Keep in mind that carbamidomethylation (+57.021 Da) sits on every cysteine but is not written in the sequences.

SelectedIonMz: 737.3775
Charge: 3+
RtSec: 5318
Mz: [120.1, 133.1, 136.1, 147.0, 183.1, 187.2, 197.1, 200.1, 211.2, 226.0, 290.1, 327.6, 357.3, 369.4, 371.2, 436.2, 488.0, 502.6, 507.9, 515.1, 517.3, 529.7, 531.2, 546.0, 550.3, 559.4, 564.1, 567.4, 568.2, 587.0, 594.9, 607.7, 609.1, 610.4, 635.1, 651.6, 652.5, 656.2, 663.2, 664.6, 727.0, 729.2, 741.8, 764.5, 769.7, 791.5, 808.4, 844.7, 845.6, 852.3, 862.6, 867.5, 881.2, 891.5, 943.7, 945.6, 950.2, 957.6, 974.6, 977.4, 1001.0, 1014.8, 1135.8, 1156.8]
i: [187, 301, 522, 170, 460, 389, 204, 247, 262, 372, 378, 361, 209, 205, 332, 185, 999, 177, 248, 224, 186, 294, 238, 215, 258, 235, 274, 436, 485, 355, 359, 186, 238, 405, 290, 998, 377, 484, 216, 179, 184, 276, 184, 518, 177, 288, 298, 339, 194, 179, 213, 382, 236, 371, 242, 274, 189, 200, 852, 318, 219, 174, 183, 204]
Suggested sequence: MGTPQLYALTCPLLTTSSGAK (99%)
Modified residues: only the fixed ones
Molecular formula: C96H160N24O31S2
Share of listed intensity explained: 32%
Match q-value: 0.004
Source protein: Tyrosine--tRNA ligase (tyrS, A0AAX3W9T0)
Residues whose order the peaks leave open: M1-T3, P4-Y7, L9-T10, P12-L13, T16-A20
Annotated peaks:
mz,ion
147.0,y(1)
550.3,y(6)
651.6,y(7)
764.5,y(8)
974.6,y(10)
488.0,y(10)(2+)
568.2,y(11)(2+)
290.1,b(3)
791.5,b(7)
862.6,b(8)
957.6,b(9)-18 or y(10)-17
136.1,Imm-Y
652.5,y(7) 13C

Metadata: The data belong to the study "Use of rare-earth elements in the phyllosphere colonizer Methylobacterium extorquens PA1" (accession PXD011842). Species sampled: Methylorubrum extorquens PA1. Conditions of this sample: strain: PA1; material: bacterial cells. Peptides were generated by digestion with trypsin. Acquisition details: instrument Orbitrap Fusion, fragmentation HCD. Fragments were measured at unit resolution, so match them within 0.5 m/z.